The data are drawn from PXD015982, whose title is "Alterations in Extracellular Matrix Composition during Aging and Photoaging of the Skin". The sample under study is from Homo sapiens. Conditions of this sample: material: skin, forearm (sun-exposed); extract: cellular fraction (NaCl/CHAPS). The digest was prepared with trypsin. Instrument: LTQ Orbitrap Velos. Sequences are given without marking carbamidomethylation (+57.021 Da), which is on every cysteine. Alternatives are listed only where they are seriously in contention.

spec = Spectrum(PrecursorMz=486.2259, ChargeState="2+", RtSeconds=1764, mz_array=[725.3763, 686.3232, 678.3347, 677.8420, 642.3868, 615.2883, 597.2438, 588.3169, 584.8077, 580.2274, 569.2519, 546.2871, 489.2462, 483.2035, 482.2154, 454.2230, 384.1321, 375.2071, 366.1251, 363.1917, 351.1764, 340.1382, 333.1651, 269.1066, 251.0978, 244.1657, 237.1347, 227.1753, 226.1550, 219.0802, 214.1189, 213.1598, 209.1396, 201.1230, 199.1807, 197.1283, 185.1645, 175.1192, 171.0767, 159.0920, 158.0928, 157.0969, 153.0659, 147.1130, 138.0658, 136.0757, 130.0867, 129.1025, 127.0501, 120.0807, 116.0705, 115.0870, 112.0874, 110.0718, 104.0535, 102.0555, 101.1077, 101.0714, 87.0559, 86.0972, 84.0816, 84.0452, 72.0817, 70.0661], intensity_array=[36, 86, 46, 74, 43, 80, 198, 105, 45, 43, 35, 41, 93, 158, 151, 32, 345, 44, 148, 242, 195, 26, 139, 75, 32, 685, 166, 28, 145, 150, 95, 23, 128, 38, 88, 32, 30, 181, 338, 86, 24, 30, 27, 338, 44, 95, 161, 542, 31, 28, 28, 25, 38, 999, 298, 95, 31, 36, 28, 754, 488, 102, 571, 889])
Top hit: DMHVNMPK
Certainty: 0.99
Elemental formula: C40H66N12O12S2; Source protein: Neuroblast differentiation-associated protein AHNAK (AHNAK, Q09666); Protein positions: 3285-3292; Protein's organism: Homo sapiens; Cleavage: one end was not made by the enzyme; Order not fixed by the main ion series: D1-M2
Interpreted peaks:
147.1130,y1
244.1657,y2
375.2071,y3
489.2462,y4
588.3169,y5
725.3763,y6
363.1917,y6++
384.1321,b3
483.2035,b4
597.2438,b5
129.1025,y1-H2O
130.0867,y1-NH3
226.1550,y2-H2O
366.1251,b3-H2O
219.0802,a2
569.2519,a5
209.1396,internal HV-CO
214.1189,internal VN
237.1347,internal HV
269.1066,internal MH
351.1764,internal HVN
482.2154,internal MHVN
70.0661,immonium P
72.0817,immonium V
84.0816,immonium K-NH3
87.0559,immonium N
101.1077,immonium K
104.0535,immonium M
110.0718,immonium H